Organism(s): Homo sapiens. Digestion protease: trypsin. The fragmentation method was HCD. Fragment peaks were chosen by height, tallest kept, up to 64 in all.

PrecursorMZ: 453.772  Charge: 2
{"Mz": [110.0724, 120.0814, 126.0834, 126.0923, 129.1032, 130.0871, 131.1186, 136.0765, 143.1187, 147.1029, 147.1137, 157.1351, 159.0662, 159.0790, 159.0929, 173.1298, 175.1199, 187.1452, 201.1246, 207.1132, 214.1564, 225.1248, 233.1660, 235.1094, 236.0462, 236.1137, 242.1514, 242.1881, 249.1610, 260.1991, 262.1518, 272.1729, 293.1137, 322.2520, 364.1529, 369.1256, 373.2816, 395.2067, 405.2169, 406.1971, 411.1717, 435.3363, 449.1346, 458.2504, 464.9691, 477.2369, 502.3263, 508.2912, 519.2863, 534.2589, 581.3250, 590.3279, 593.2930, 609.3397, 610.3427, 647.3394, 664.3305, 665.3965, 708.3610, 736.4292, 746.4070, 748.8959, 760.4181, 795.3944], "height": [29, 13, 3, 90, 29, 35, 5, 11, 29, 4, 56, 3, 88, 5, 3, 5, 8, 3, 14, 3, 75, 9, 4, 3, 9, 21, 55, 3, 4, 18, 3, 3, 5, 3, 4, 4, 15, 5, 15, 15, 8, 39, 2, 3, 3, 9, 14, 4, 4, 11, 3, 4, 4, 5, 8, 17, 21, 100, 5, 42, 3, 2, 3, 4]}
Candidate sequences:
  (ac)-KAYELIK [very likely]
  K(ac)AYELIK [long shot]
Elemental formula: C43H71N9O12
Calculated mass: 905.5222 Da
Bonds covered: 6 of 6
Species: Homo sapiens
Peak identities (best match):
mz,ion
665.3965,y5
214.1564,a2
147.1137,y1
242.1514,b2
736.4292,y6
130.0871,y1-NH3
143.1187,a1
129.1032,y1-H2O
260.1991,y2
647.3394,b5
373.2816,y3
406.1971,internal YEL
405.2169,b3
502.3263,y4
534.2589,b4
136.0765,Imm-Y
477.2369,internal AYEL
225.1248,b2-NH3
293.1137,internal YE
364.1529,internal AYE
519.2863,internal YELI
242.1881,y2-H2O
235.1094,internal AY
760.4181,b6
207.1132,internal AY-CO